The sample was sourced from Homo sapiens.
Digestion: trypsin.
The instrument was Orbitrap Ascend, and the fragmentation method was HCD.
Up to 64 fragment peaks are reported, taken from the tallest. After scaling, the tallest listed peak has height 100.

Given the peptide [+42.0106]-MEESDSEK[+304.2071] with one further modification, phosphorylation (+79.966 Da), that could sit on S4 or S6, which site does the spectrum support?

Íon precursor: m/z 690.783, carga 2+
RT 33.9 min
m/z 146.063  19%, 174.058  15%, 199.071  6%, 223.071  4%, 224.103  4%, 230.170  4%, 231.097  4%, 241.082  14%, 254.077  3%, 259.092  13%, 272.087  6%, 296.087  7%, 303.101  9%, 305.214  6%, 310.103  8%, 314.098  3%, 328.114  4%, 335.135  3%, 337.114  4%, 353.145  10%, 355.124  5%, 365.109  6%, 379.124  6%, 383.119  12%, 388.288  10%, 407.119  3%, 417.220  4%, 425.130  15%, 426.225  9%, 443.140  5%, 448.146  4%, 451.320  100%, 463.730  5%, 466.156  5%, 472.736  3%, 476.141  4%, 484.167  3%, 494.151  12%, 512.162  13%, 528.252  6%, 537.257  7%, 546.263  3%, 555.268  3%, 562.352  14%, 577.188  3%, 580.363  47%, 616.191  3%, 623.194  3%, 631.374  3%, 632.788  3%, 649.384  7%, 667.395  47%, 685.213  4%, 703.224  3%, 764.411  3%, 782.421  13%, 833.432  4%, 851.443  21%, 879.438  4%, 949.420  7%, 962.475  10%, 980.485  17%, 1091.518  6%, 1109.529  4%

Site: S4. Peptide: [+42.0106]-MEES[+79.9663]DSEK[+304.2071]. y3 at 667.395 and y4 at 782.421: consistent with S4, not with S6.

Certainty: firm, 99%
Ions assigned:
a1	146.063
b1	174.058
int. EE-CO	231.097
int. EE-H2O	241.082
int. EE	259.092
b2	303.101
tag ion	305.214
y5-H3PO4++	426.225
y1	451.320
y7-H3PO4++	555.268
y2-H2O	562.352
y2	580.363
b5-H3PO4	616.191
y3-H2O	649.384
y3	667.395
b6-H3PO4	703.224
y4-H2O	764.411
y4	782.421
y5-H3PO4	851.443
y5	949.420
y6-H3PO4	980.485
y7-H3PO4	1109.529